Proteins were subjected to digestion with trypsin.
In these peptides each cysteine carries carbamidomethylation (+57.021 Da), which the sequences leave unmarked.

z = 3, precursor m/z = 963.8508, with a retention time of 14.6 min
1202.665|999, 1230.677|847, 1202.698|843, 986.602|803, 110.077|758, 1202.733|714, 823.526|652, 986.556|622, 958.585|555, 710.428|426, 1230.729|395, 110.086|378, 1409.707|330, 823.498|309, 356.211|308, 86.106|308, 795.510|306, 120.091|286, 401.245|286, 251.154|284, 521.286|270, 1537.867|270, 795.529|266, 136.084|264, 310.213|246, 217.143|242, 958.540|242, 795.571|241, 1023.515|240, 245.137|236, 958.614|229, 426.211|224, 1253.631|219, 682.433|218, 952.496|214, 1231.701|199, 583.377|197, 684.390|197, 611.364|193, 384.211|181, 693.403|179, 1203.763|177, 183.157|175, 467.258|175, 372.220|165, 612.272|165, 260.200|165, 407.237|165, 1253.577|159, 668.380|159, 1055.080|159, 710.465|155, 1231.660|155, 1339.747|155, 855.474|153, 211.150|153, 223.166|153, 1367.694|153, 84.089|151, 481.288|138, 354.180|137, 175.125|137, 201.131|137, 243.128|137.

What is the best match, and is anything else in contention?
- MLRPLVIYPFHLGVTEAGNLFSSSIK [99%]

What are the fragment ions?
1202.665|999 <?>, 1230.677|847 <?>, 1202.698|843 <?>, 986.602|803 <b8>, 110.077|758 <?>, 1202.733|714 <a10>, 823.526|652 <b7>, 986.556|622 <?>, 958.585|555 <a8>, 710.428|426 <b6>, 1230.729|395 <b10>, 110.086|378 <?>, 1409.707|330 <y14>, 823.498|309 <?>, 356.211|308 <?>, 86.106|308 <?>, 795.510|306 <?>, 120.091|286 <?>, 401.245|286 <b3>, 251.154|284 <?>, 521.286|270 <y5>, 1537.867|270 <b13>, 795.529|266 <a7>, 136.084|264 <?>, 310.213|246 <int. PLV>, 217.143|242 <a2>, 958.540|242 <?>, 795.571|241 <?>, 1023.515|240 <y10>, 245.137|236 <b2>, 958.614|229 <?>, 426.211|224 <?>, 1253.631|219 <y12>, 682.433|218 <?>, 952.496|214 <y9>, 1231.701|199 <?>, 583.377|197 <a5>, 684.390|197 <b11²⁺>, 611.364|193 <b5>, 384.211|181 <b3-NH3>, 693.403|179 <b6-NH3>, 1203.763|177 <?>, 183.157|175 <?>, 467.258|175 <?>, 372.220|165 <?>, 612.272|165 <?>, 260.200|165 <y2>, 407.237|165 <int. HLGV>, 1253.577|159 <?>, 668.380|159 <y6>, 1055.080|159 <b19²⁺>, 710.465|155 <?>, 1231.660|155 <?>, 1339.747|155 <?>, 855.474|153 <?>, 211.150|153 <?>, 223.166|153 <?>, 1367.694|153 <?>, 84.089|151 <?>, 481.288|138 <?>, 354.180|137 <?>, 175.125|137 <?>, 201.131|137 <?>, 243.128|137 <?>.

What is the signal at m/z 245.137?
The peak at m/z 245.137 comes from b2, that is, the first 2 residues (ML), charge 1+.

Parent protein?
4-hydroxy-3-methylbut-2-en-1-yl diphosphate synthase (flavodoxin) (ispG, O25342, Helicobacter pylori), residues 188 to 213.